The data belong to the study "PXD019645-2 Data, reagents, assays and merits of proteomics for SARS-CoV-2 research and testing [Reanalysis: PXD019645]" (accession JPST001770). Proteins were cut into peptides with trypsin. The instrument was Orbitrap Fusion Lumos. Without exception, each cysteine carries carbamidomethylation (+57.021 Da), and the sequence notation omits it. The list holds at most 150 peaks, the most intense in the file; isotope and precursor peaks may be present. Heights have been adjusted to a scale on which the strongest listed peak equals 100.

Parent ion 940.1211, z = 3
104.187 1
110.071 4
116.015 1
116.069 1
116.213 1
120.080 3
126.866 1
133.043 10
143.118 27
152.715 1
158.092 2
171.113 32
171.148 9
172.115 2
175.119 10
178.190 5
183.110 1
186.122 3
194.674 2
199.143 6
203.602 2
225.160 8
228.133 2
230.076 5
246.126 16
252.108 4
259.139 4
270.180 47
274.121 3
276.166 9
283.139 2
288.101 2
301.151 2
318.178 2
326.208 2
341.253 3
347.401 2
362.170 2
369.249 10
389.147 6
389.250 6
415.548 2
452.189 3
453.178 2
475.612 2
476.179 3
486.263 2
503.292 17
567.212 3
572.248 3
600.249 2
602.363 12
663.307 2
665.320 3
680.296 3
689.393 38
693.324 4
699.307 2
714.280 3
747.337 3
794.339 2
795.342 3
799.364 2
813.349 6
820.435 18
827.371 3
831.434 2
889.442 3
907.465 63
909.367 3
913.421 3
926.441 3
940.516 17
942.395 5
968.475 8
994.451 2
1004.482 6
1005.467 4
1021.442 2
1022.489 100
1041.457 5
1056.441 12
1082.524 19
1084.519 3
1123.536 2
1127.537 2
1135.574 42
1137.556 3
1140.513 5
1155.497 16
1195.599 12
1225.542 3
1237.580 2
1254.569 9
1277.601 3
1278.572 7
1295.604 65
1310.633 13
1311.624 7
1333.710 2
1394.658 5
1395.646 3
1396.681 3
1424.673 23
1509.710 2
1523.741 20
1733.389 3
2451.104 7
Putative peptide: AVVVFDEAHNIDNVCIDSMSVNLTR, confident, 99%
Mods: only the fixed ones; Molecular formula: C119H192N34O41S2; Mass error: -0.4 ppm; Share of listed intensity explained: 77%; Bonds covered: 19 of 24; Observed mass: 2817.341 Da; Order not shown by the fragments: A1-V2, F5-H9
Fragment ions: immonium H = 110.071, immonium F = 120.080, immonium C(cam) = 133.043, a2 = 143.118, y1-NH3 = 158.092, b2 = 171.113, internal-VV-CO = 171.148, b2 isotope = 172.115, y1 = 175.119, y3-H2O++ = 186.122, internal-VV = 199.143, internal-NI = 228.133, internal-DN = 230.076, internal-CI-CO = 246.126, internal-HN = 252.108, y2-NH3 = 259.139, b3 = 270.180, internal-CI = 274.121, y2 = 276.166, internal-SVN-H2O = 283.139, internal-SVN = 301.151, a4 = 341.253, internal-VFD = 362.170, b4 = 369.249, internal-CID = 389.147, y3 = 389.250, internal-EAHN = 452.189, internal-CIDS = 476.179, y4-NH3 = 486.263, y4 = 503.292, y5 = 602.363, y6 = 689.393, y7 = 820.435, y8 = 907.465, b9 = 968.475, y9-H2O = 1004.482, y9-NH3 = 1005.467, y9 = 1022.489, b10 = 1082.524, y10 = 1135.574, b11 = 1195.599, y21++ = 1225.542, y11-H2O = 1277.601, y11-NH3 = 1278.572, y11 = 1295.604, b12 = 1310.633, a13 = 1396.681, b13 = 1424.673, b14 = 1523.741